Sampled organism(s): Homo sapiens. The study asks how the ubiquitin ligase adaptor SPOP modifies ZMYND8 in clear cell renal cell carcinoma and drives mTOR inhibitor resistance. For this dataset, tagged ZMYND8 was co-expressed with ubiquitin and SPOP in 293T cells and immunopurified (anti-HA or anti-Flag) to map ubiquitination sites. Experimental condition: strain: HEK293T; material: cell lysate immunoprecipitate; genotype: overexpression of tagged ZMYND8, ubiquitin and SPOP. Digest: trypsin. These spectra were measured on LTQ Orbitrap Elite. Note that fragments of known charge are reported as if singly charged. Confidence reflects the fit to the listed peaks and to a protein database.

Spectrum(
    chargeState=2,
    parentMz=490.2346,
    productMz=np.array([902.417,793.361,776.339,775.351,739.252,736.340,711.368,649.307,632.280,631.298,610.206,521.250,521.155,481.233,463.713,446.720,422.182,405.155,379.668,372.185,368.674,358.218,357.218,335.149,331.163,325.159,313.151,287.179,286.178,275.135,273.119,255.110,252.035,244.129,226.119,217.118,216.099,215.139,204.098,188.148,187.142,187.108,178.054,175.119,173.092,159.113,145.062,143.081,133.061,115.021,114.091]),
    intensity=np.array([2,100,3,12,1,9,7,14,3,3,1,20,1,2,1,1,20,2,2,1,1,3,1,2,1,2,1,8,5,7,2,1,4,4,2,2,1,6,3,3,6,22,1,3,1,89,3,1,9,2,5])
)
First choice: SVGSQVSC[Carbamidomethyl]R
Confidence: 0.99
Chemical formula: C37H66N14O15S
Monoisotopic mass: 978.4553 Da
Mass error: -0.6 ppm
Matched intensity: 79%
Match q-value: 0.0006
Protein: Protein LSM12 (LSM12, Q3MHD2)
Position in protein: 10-18
Protein's organism: Homo sapiens
Cleavage: one end was not made by the enzyme
Residues whose order the peaks leave open: none
Fragment matches:
793.361 y7
159.113 a2
187.108 b2
422.182 y3
521.250 y4
649.307 y5
775.351 y7-H2O
736.340 y6
244.129 b3
776.339 y7-NH3
631.298 y5-H2O
145.062 internal GS
175.119 y1
632.280 y5-NH3
273.119 internal GSQ
335.149 y2
325.159 y5++
481.233 precursor-H2O++
405.155 y3-NH3
226.119 b3-H2O
216.099 internal SQ
255.110 internal GSQ-H2O
446.720 y8++
331.163 b4
313.151 b4-H2O
368.674 y6++